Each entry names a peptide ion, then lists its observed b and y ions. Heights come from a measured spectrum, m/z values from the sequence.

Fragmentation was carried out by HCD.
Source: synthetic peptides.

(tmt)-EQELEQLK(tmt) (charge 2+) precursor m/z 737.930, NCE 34
359.213 42 b1
376.276 100 y1
487.271 28 b2
489.360 22 y2
616.314 41 b3
617.418 22 y3
746.461 26 y4
858.441 39 b5
859.545 19 y5
986.499 30 b6
988.588 9 y6
1099.583 24 b7
1116.646 17 y7

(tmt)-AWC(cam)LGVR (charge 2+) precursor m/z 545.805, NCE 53
175.119 97 y1
274.187 6 y2
301.207 100 b1
331.209 11 y3
444.293 11 y4
487.287 47 b2
604.324 6 y5
647.317 40 b3
760.401 4 b4
790.403 4 y6
817.423 3 b5

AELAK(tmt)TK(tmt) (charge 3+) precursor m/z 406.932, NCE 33
201.087 35 b2
314.171 7 b3
376.276 15 y1
417.794 46 y3²⁺
453.313 100 y4²⁺
477.323 34 y2
509.855 94 y5²⁺
574.376 7 y6²⁺

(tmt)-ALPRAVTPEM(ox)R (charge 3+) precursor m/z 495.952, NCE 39
175.119 54 y1
274.628 5 y4²⁺
301.207 29 b1
322.154 15 y2
334.226 46 b4²⁺
369.745 7 b5²⁺
414.291 76 b2
419.279 10 b6²⁺
469.803 51 b7²⁺
518.329 5 b8²⁺
548.250 7 y4
582.851 100 b9²⁺
649.297 2 y5

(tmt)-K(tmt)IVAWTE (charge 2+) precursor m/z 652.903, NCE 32
148.060 5 y1
249.108 21 y2
435.187 4 y3
435.812 100 b4²⁺
528.852 73 b5²⁺
579.376 48 b6²⁺
587.428 9 b1
700.512 7 b2
799.581 11 b3
870.618 15 b4
1056.697 4 b5

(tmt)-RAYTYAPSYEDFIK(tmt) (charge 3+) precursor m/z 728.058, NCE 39
193.639 2 b1²⁺
310.690 1 b3²⁺
361.213 11 b4²⁺
376.276 100 y1
386.271 6 b1
442.745 27 b5²⁺
457.308 2 b2
478.264 34 b6²⁺
489.360 45 y2
526.790 13 b7²⁺
570.306 24 b8²⁺
620.372 3 b3
636.428 38 y3
651.838 4 b9²⁺
716.359 5 b10²⁺
721.419 7 b4
751.455 28 y4
773.872 17 b11²⁺
847.407 1 b12²⁺
880.498 17 y5
884.483 16 b5
955.520 22 b6
1043.561 6 y6
1130.593 6 y7
1139.605 5 b8
1227.646 4 y8
1298.683 2 y9
1546.738 2 b11

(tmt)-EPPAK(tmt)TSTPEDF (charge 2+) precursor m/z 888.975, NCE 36
166.086 3 y1
359.213 100 b1
456.266 11 b2
507.209 17 y4
541.834 8 b6²⁺
585.350 14 b7²⁺
624.355 3 b4
635.874 21 b8²⁺
661.346 4 y10²⁺
709.872 29 y11²⁺
748.922 11 b10²⁺
806.435 36 b11²⁺
981.613 3 b5
1153.594 3 y8
1224.631 2 y9
1321.684 7 y10
1418.736 27 y11

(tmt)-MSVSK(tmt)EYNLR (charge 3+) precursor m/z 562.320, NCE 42
175.119 100 y1
288.203 14 y2
361.211 33 b1
402.246 8 y3
448.243 38 b2
496.304 36 b5²⁺
547.311 32 b3
560.825 83 b6²⁺
565.309 34 y4
569.825 5 y7²⁺
619.359 9 y8²⁺
634.343 13 b4
642.357 21 b7²⁺
662.875 26 y9²⁺
694.352 9 y5
699.379 38 b8²⁺
755.921 17 b9²⁺
1138.642 6 y7

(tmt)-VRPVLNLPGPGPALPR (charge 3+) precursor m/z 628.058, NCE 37
175.119 27 y1
243.174 8 b2²⁺
272.172 40 y2
277.176 20 y5²⁺
291.700 4 b3²⁺
305.687 1 y6²⁺
329.239 17 b1
341.234 16 b4²⁺
354.214 15 y7²⁺
382.724 1 y8²⁺
385.256 13 y3
397.776 20 b5²⁺
431.251 3 y9²⁺
454.798 100 b6²⁺
456.293 17 y4
485.340 16 b2
511.340 19 b7²⁺
553.346 36 y5
559.866 9 b8²⁺
582.393 3 b3
588.377 37 b9²⁺
610.367 57 y6
636.903 3 b10²⁺

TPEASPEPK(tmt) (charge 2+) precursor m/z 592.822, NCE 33
199.108 28 b2
328.150 18 b3
350.216 6 y4²⁺
399.187 23 b4
473.328 94 y2
486.219 8 b5
542.298 13 y8²⁺
699.424 100 y4
786.456 35 y5
857.493 18 y6
986.536 7 y7

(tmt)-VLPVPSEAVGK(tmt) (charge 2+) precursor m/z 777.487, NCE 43
329.239 100 b1
376.276 11 y1
433.297 32 y2
442.323 47 b2
532.366 10 y3
539.375 7 b3
603.403 9 y4
638.444 8 b4
732.445 3 y5
819.477 4 y6
916.530 22 y7
951.571 1 b7
1015.599 2 y8
1112.651 5 y9
1225.735 1 y10

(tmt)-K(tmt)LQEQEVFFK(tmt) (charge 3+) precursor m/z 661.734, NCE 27
294.218 5 b1²⁺
335.710 2 y3²⁺
350.760 6 b2²⁺
376.276 15 y1
414.789 15 b3²⁺
479.310 30 b4²⁺
523.344 34 y2
543.340 28 b5²⁺
587.428 3 b1
607.861 100 b6²⁺
642.345 1 y8²⁺
657.395 88 b7²⁺
670.413 56 y3
700.512 2 b2
730.929 34 b8²⁺
769.481 27 y4
804.464 13 b9²⁺
828.571 3 b3
898.524 14 y5
957.613 4 b4
1026.582 10 y6
1085.672 2 b5
1155.625 5 y7
1214.714 4 b6
1283.683 3 y8
1313.783 3 b7

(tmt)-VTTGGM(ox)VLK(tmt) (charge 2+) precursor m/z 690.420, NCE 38
329.239 100 b1
376.276 91 y1
430.286 73 b2
489.360 55 y2
531.334 18 b3
588.355 9 b4
588.428 27 y3
645.377 18 b5
1051.602 9 y8